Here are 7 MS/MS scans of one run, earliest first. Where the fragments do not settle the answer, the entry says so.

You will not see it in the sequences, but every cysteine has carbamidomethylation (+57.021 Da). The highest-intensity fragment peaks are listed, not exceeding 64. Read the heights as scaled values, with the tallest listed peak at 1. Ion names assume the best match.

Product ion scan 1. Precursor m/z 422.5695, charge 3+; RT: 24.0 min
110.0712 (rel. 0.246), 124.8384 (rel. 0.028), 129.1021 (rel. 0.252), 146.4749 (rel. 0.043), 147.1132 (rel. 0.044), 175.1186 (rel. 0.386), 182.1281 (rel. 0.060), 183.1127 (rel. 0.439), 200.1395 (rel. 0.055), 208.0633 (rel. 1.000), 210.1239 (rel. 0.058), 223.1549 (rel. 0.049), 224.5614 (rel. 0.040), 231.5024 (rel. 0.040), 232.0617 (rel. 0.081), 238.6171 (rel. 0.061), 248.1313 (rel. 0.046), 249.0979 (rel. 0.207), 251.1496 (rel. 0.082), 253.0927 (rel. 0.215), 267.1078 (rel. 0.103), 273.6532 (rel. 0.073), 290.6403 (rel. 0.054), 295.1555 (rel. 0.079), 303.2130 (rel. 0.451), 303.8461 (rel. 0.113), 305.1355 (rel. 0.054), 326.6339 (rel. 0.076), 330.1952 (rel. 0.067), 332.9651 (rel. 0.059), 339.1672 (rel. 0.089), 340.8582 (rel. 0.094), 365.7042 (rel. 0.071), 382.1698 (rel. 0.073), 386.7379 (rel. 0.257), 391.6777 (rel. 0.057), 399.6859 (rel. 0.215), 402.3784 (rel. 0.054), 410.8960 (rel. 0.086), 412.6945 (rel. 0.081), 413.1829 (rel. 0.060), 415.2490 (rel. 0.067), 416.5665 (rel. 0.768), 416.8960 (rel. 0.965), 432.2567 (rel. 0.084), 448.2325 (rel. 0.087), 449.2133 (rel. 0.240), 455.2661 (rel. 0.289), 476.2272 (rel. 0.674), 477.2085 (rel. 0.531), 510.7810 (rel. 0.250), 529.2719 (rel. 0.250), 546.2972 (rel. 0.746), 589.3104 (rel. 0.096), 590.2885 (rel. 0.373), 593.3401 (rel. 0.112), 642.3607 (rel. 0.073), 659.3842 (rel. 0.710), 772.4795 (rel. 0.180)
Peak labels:
y1	175.1186
y2	303.2130
y3	432.2567
y4	546.2972
y4^2	273.6532
y5	659.3842
y5^2	330.1952
y6^2	386.7379
y7^2	455.2661
y7^3	303.8461
y4-17	529.2719
y5-17	642.3607
y8-18^2	510.7810
b2-18	210.1239
b3-18	339.1672
b4-18	476.2272
b4-17	477.2085
b4-18^2	238.6171
b5-18	589.3104
b5-17	590.2885
b5-18^2	295.1555
a2	200.1395
precursor-18^3	416.5665
precursor-17^3	416.8960
HI-28 internal	223.1549
EH-18 internal	249.0979
HI internal	251.1496
EH internal	267.1078
immonium H	110.0712
Best hit: QVEHILNEKR [99%]
Intensity explained: 67%; Cleavages seen: 7 of 9; Order not fixed by the main ion series: Q1-E3

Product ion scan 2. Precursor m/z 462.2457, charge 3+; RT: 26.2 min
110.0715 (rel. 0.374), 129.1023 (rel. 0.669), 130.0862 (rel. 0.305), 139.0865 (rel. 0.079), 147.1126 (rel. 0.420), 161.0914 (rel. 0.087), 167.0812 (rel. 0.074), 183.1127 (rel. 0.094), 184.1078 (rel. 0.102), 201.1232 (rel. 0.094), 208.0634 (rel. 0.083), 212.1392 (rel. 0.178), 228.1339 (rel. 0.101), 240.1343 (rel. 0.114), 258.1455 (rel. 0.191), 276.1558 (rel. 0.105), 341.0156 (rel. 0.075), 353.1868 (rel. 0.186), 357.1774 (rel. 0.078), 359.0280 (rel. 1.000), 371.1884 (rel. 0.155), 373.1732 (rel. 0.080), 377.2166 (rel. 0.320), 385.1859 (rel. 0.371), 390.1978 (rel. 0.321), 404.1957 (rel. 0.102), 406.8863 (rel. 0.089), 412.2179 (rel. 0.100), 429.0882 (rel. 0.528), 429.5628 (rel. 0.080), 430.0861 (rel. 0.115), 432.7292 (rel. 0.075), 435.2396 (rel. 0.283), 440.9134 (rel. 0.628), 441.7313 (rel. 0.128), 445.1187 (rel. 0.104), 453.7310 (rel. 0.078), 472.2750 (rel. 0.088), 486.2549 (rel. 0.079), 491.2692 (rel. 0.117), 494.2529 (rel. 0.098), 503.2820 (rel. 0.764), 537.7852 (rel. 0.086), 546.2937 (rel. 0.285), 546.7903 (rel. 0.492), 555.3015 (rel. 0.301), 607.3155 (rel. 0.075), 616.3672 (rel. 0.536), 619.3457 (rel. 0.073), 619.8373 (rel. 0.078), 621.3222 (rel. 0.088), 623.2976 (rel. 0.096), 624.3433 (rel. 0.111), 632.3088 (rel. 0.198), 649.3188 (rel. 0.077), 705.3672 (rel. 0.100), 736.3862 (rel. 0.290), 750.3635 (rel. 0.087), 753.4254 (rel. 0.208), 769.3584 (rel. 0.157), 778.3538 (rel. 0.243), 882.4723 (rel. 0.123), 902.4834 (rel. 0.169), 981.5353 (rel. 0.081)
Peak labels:
y1	147.1126
y2	276.1558
y3	390.1978
y4	503.2820
y5	616.3672
y6	753.4254
y6^2	377.2166
y7	882.4723
y8	981.5353
y8^2	491.2692
y10^2	619.3457
b3	404.1957
b5	632.3088
b6	769.3584
b6^2	385.1859
b7^2	441.7313
y1-18	129.1023
y1-17	130.0862
y2-18	258.1455
y3-17	373.1732
y4-17	486.2549
y9-17^2	546.7903
b2-64	212.1392
b6-64	705.3672
b7-18^2	432.7292
b9-18^2	546.2937
precursor-64^3	440.9134
QV internal	228.1339
QVE internal	357.1774
immonium H	110.0715
Best hit: M[Oxidation]KQVEHILNEK [99%]
Intensity explained: 59%; Cleavages seen: 9 of 10; Order not fixed by the main ion series: K2-Q3

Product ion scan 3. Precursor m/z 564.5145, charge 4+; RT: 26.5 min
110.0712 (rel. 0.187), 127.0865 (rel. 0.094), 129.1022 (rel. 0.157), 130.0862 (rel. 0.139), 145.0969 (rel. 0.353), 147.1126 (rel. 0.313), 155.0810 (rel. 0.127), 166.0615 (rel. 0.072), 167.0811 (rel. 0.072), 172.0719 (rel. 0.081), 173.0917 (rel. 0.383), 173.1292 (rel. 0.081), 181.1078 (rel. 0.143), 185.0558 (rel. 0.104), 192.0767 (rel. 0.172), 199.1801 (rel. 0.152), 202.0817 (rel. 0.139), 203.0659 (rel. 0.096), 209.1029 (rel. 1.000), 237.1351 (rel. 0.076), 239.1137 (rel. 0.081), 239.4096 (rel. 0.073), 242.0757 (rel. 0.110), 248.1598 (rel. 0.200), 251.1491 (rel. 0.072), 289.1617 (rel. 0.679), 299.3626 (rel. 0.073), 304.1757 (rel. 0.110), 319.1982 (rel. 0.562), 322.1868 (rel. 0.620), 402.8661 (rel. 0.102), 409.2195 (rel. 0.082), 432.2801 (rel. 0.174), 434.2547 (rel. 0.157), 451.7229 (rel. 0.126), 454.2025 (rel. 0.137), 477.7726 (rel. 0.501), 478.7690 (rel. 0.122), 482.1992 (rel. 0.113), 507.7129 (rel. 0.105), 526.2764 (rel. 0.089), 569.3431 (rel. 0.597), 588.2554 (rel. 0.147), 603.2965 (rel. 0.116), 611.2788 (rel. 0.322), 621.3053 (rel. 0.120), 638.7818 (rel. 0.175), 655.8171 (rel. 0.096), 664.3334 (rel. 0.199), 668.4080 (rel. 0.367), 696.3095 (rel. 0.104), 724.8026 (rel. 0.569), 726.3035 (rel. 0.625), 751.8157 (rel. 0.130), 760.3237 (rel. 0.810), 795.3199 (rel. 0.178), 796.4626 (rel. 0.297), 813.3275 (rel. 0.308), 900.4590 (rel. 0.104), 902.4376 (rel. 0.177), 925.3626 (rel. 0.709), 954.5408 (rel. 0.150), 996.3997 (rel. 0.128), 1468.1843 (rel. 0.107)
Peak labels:
y1	147.1126
y2	248.1598
y3	319.1982
y4	432.2801
y5	569.3431
y6	668.4080
y7	796.4626
y8^2	434.2547
y9	954.5408
y9^2	477.7726
y13^2	664.3334
b2	209.1029
b3	322.1868
b4	409.2195
b6	611.2788
b7	726.3035
b8	813.3275
b10^2	507.7129
y1-18	129.1022
y1-17	130.0862
y10-18^2	526.2764
y13-17^2	655.8171
b3-18	304.1757
b8-18	795.3199
b10-18	996.3997
a2	181.1078
AT-28 internal	145.0969
AT-18 internal	155.0810
NG internal	172.0719
AT internal	173.0917
SD-18 internal	185.0558
SN internal	202.0817
SD internal	203.0659
VH internal	237.1351
HL internal	251.1491
immonium H	110.0712
Best hit: AHLSSDDSNSNGDSAQVHIATK as its M+1 isotope [90%]
Intensity explained: 63%; Cleavages seen: 17 of 21; Order not fixed by the main ion series: A1-H2, S5-D6, N11-D13

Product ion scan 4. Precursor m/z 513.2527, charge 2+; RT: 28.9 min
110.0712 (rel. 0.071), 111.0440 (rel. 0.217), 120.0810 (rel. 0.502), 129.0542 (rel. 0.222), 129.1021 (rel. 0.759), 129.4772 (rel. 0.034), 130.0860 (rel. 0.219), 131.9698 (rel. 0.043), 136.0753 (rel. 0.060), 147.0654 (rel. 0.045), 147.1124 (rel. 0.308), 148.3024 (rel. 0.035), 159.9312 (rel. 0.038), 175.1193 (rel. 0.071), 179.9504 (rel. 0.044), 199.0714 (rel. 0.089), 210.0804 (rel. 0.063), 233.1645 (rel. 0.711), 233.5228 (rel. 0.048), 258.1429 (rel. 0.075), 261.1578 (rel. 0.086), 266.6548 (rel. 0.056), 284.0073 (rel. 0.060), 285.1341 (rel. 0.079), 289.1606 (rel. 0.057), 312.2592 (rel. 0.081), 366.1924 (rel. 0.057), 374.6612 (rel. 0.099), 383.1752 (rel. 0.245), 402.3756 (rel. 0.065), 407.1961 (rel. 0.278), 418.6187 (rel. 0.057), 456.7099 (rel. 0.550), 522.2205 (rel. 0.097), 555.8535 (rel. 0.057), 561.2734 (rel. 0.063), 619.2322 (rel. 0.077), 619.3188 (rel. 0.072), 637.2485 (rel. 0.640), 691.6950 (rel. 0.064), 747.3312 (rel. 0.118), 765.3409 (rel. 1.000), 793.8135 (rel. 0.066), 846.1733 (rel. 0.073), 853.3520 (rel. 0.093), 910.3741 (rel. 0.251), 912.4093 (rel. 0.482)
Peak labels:
y1	147.1124
y3	407.1961
y4	522.2205
y5	637.2485
y6	765.3409
y6^2	383.1752
y7	912.4093
y7^2	456.7099
b2	261.1578
y1-18	129.1021
y1-17	130.0860
y2-18	258.1429
y5-18	619.2322
y6-18	747.3312
y6-17^2	374.6612
a2	233.1645
immonium F	120.0810
Best hit: LFKDDMEK [99%]
Intensity explained: 73%; Cleavages seen: 6 of 7; Order not fixed by the main ion series: M6-E7

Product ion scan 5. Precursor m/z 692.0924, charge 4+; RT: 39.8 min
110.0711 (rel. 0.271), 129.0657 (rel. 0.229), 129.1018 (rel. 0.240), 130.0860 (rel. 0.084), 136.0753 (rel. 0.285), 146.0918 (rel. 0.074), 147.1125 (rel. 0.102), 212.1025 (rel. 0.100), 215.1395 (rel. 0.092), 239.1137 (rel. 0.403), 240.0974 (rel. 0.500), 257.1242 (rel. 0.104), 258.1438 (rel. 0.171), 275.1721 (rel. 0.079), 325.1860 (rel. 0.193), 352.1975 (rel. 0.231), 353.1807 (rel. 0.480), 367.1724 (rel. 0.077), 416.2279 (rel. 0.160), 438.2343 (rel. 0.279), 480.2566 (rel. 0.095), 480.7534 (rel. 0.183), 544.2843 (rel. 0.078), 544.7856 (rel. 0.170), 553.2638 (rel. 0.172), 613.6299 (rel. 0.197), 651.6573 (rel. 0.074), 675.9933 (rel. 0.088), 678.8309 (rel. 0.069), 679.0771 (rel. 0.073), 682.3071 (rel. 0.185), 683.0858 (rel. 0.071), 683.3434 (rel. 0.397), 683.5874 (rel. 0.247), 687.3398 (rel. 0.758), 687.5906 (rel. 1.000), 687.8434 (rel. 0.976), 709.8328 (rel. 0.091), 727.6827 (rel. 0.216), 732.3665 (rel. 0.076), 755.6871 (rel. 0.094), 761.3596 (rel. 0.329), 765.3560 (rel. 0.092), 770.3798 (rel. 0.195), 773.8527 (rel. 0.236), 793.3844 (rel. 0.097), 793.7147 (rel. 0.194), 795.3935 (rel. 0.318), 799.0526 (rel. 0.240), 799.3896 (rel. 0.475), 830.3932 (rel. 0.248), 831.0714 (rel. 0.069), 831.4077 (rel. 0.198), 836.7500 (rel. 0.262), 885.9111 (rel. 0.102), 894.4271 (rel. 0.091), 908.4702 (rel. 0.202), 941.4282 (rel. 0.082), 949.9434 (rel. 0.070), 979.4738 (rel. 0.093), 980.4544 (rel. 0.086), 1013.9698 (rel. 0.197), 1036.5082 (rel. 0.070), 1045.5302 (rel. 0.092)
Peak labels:
y1	147.1125
y2	275.1721
y3	438.2343
y4	553.2638
y5	682.3071
y6	795.3935
y7	908.4702
y8	1045.5302
y12^2	773.8527
y13^2	830.3932
y14^2	894.4271
y17^3	727.6827
y18^3	761.3596
y19^3	799.0526
y20^3	836.7500
b2	257.1242
y1-18	129.1018
y1-17	130.0860
y2-17	258.1438
y14-17^2	885.9111
y15-17^2	949.9434
y16-17^2	1013.9698
b2-18	239.1137
b2-17	240.0974
b3-18	352.1975
b3-17	353.1807
b7-18^2	416.2279
b8-18^2	480.2566
b8-17^2	480.7534
b9-18^2	544.2843
precursor-18^4	687.3398
precursor-17^4	687.5906
LT internal	215.1395
THQ internal	367.1724
immonium H	110.0711
immonium Y	136.0753
b9-18^2 13C	544.7856
precursor-17^4 13C	687.8434
y19^3 13C	799.3896
Best hit: QQILTHQQQLEEQDHLLEDYQK as its M+1 isotope [80%]

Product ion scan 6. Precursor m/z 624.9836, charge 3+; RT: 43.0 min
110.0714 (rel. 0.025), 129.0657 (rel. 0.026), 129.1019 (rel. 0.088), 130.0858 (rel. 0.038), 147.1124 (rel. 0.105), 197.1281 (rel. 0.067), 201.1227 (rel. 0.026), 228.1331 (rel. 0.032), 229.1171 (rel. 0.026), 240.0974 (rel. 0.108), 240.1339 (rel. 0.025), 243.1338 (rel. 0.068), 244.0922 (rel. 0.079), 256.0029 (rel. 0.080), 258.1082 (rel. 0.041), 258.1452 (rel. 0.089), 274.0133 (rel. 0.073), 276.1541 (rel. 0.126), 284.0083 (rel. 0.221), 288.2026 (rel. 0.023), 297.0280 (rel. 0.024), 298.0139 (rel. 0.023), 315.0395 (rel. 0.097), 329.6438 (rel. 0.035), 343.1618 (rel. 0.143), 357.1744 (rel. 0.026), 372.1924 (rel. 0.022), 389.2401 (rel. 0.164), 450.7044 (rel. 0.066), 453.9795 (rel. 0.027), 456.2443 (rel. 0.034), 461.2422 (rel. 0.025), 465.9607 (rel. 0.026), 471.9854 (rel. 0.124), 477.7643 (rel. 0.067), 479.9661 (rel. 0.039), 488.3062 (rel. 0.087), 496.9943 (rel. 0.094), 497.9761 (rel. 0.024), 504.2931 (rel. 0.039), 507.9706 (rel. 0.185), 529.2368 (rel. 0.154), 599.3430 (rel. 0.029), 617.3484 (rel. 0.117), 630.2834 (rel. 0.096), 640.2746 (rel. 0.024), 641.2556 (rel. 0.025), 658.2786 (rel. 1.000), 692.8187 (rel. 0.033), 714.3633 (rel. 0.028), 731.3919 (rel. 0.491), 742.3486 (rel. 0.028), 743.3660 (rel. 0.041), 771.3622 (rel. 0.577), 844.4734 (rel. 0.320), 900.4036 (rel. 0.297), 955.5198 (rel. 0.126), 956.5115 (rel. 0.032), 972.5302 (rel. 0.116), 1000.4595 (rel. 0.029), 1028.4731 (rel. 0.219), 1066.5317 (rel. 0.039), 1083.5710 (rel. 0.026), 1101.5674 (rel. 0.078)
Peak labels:
y1	147.1124
y2	276.1541
y3	389.2401
y4	488.3062
y5	617.3484
y6	731.3919
y7	844.4734
y8	972.5302
y9	1101.5674
b4	529.2368
b5	658.2786
b5^2	329.6438
b6	771.3622
b7	900.4036
b7^2	450.7044
b8	1028.4731
b11^2	692.8187
b12^2	742.3486
y1-18	129.1019
y1-17	130.0858
y2-18	258.1452
y5-18	599.3430
y6-17	714.3633
y8-18^2	477.7643
y9-18	1083.5710
b5-18	640.2746
b5-17	641.2556
a3	372.1924
a5	630.2834
a6	743.3660
EV-28 internal	201.1227
LN internal	228.1331
EV internal	229.1171
EQ-18 internal	240.0974
EI internal	243.1338
NE internal	244.0922
EQ internal	258.1082
NEV internal	343.1618
LNE internal	357.1744
LNEV internal	456.2443
Best hit: NREEEIEQLNEVIEK as its M+1 isotope [90%]
Intensity explained: 78%; Cleavages seen: 11 of 14; Order not fixed by the main ion series: N1-E4

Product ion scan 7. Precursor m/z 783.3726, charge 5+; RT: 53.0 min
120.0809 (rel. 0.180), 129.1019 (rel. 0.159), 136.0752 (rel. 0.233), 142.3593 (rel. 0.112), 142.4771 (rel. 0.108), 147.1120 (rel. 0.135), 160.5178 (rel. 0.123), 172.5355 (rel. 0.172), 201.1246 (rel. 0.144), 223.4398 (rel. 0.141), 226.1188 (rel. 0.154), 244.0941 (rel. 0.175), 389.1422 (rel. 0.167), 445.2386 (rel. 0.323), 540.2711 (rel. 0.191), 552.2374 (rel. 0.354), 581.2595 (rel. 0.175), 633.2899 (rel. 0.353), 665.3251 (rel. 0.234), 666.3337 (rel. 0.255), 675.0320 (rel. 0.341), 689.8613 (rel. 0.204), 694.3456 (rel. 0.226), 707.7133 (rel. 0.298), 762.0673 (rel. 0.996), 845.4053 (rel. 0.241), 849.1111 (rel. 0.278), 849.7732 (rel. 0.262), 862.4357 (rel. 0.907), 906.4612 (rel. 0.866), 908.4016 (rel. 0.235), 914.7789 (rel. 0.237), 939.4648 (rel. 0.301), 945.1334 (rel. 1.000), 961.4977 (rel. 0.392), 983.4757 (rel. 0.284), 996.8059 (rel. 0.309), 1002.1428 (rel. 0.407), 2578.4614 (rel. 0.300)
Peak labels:
y5	633.2899
y7	862.4357
y8	961.4977
y18^3	707.7133
y19^3	762.0673
y21^3	849.1111
y23^3	906.4612
y26^3	1002.1428
b5	552.2374
b6	665.3251
b8	908.4016
y7-17	845.4053
VT internal	201.1246
DQ internal	244.0941
immonium F	120.0809
immonium Y	136.0752
b6 13C	666.3337
Best hit: ADEHVIDQGDDGDNFYVIERGTYDILVTKDNQTR as its M+1 isotope [90%]
Intensity explained: 55%; Cleavages seen: 10 of 33; Order not fixed by the main ion series: A1-V5, D7-Q8, G9-D11, G12-D13, N14-F15, V17-L26, T28-K29, D30-R34

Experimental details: Sample: Homo sapiens. The proteins had been digested by trypsin. Method used for fragmentation: HCD.